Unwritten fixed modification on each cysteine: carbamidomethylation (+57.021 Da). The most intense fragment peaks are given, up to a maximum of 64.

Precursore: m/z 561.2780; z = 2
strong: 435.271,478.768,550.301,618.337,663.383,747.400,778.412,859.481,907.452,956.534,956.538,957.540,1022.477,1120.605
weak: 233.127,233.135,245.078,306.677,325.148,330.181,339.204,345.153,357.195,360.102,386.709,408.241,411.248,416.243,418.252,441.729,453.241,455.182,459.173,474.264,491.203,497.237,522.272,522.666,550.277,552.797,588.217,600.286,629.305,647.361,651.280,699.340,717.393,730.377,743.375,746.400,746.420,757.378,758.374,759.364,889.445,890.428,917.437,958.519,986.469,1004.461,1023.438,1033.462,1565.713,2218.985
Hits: {"VDEDLDFLR": "very strong"}
Modifications: none; Precursor mass error: +1.2 ppm; Explained intensity: 48%; Observed mass: 1120.541 Da; Order not shown by the fragments: F7-R9
Fragment annotation: 907.452 is y7, 1022.477 is y8, 778.412 is y6, 550.301 is y4, 663.383 is y5, 435.271 is y3, 1004.461 is y8-H2O, 889.445 is y7-H2O, 459.173 is b4, 245.078 is int DE, 360.102 is int DED, 890.428 is y7-NH3

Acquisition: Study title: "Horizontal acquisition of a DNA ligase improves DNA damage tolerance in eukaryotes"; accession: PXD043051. Organism of origin: Adineta vaga. Recorded for this sample: material: whole animal soluble protein extract. Peptides were produced with trypsin as the protease. Measured on timsTOF Pro.